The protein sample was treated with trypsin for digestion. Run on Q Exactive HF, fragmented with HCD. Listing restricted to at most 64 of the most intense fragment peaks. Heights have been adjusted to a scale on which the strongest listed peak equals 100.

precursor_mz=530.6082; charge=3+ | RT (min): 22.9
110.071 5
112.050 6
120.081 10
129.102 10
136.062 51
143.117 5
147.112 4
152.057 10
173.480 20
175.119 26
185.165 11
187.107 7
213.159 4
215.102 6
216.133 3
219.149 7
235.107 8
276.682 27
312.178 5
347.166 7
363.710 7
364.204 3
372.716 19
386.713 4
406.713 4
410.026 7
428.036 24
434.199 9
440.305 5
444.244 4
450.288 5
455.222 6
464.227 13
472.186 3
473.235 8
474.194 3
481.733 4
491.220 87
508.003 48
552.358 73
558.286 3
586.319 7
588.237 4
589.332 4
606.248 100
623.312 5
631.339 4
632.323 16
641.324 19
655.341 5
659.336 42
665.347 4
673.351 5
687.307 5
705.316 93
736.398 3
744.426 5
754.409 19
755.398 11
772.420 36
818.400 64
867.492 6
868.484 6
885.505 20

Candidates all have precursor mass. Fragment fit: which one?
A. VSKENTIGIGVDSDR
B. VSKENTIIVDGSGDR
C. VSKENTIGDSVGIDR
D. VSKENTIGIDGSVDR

Candidate B.

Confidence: 99%
Ions assigned:
ion	m/z
y1+	175.119
y3+	347.166
y4+	434.199
y5+	491.220
y6+	606.248
y7+	705.316
y8+	818.400
b2+	187.107
b4+	444.244
b5+	558.286
b6+	659.336
b7+	772.420
b7++	386.713
b8+	885.505
y5-NH3+	474.194
y6-H2O+	588.237
y7-H2O+	687.307
b6-H2O+	641.324
b7-H2O+	754.409
b7-NH3+	755.398
b8-H2O+	867.492
b8-NH3+	868.484
a6+	631.339
a7+	744.426
internal-IV-CO	185.165
internal-IV	213.159
internal-VD	215.102
internal-SK	216.133
internal-KENT	473.235